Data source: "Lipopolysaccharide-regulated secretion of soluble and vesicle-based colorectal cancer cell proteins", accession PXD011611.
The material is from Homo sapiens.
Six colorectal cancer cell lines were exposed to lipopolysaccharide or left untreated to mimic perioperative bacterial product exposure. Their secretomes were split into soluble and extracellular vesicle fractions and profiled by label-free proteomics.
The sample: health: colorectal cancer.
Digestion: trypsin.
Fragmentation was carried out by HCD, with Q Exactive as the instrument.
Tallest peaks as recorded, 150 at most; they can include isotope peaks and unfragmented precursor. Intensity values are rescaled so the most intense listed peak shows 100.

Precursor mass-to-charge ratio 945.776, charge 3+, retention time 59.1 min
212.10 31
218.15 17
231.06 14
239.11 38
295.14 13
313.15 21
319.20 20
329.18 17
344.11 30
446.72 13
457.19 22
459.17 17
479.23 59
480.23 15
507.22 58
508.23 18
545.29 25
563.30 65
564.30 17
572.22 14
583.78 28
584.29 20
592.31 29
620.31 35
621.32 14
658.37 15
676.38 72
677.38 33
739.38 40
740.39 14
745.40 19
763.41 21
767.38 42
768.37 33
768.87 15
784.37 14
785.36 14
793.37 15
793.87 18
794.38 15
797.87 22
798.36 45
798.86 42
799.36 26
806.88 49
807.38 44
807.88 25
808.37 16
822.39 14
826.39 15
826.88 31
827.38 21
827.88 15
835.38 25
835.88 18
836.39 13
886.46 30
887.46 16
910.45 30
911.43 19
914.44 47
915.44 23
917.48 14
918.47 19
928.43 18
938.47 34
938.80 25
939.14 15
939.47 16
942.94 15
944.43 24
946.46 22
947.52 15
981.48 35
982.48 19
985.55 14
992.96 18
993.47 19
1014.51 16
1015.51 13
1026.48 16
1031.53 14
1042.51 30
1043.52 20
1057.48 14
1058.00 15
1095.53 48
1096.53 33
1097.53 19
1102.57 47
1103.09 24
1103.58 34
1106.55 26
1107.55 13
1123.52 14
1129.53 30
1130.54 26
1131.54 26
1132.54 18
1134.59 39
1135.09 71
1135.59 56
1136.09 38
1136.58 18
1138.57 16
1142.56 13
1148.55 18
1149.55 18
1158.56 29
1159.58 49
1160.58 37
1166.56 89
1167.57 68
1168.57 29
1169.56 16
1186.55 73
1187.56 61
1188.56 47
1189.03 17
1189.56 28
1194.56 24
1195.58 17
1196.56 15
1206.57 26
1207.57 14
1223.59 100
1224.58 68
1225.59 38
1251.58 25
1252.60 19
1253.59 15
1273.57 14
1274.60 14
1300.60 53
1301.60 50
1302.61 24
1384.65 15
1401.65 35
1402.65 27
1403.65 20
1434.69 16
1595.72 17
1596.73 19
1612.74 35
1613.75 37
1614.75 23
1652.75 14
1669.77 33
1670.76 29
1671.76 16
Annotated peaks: 218.15: y2 | 319.20: y3 | 479.23: y4 | 592.31: y5 | 739.38: y6 | 886.46: y7 | 1014.51: y8 | 1129.53: y9 | 1186.55: y10 | 1300.60: y11 | 1401.65: y12 | 1612.74: y14 | 806.88: y14++ | 1669.77: y15 | 835.38: y15++ | 239.11: b2 | 563.30: b6 | 676.38: b7 | 763.41: b8 | 910.45: b9 | 981.48: b10 | 1095.53: b11 | 1166.56: b12 | 583.78: b12++ | 1223.59: b13 | 1434.69: b15 | 1595.72: y14-NH3 | 797.87: y14-H2O++ | 798.36: y14-NH3++ | 1652.75: y15-NH3 | 826.39: y15-H2O++ | 826.88: y15-NH3++ | 658.37: b7-H2O | 745.40: b8-H2O | 446.72: b9-H2O++ | 917.48: b10-CH4SO | 1031.53: b11-CH4SO | 1148.55: b12-H2O | 1159.58: b13-CH4SO | 1138.57: a12 | 1195.58: a13 | 212.10: PN internal | 295.14: FF internal | 313.15: PNT internal | 480.23: y4 13C | 564.30: b6 13C | 584.29: b12++ 13C | 677.38: b7 13C | 740.39: y6 13C | 798.86: y14-NH3++ 13C | 799.36: y14-NH3++ 13C2 | 807.38: y14++ 13C | 807.88: y14++ 13C2 | 827.38: y15-NH3++ 13C | 827.88: y15-NH3++ 13C2 | 835.88: y15++ 13C | 836.39: y15++ 13C2 | 887.46: y7 13C | 982.48: b10 13C | 1015.51: y8 13C | 1096.53: b11 13C | 1097.53: b11 13C2 | 1130.54: y9 13C | 1131.54: y9 13C2 | 1132.54: y9 13C3 | 1149.55: b12-H2O 13C | 1160.58: b13-CH4SO 13C | 1167.57: b12 13C | 1168.57: b12 13C2 | 1187.56: y10 13C | 1188.56: y10 13C2 | 1189.56: y10 13C3 | 1224.58: b13 13C | 1225.59: b13 13C2 | 1301.60: y11 13C | 1302.61: y11 13C2 | 1402.65: y12 13C | 1403.65: y12 13C2 | 1596.73: y14-NH3 13C | 1613.75: y14 13C | 1614.75: y14 13C2
Proposed sequence: HTGPGILSM[Oxidation]ANAGPNTNGS[Formyl]QFFIC[Carbamidomethyl]TAK [75%]; HTGPGILSM[Oxidation]ANAGPNTNGSQFFIC[Carbamidomethyl]T[Formyl]AK [5%]
The peaks do not settle the modification site.
Organism: Homo sapiens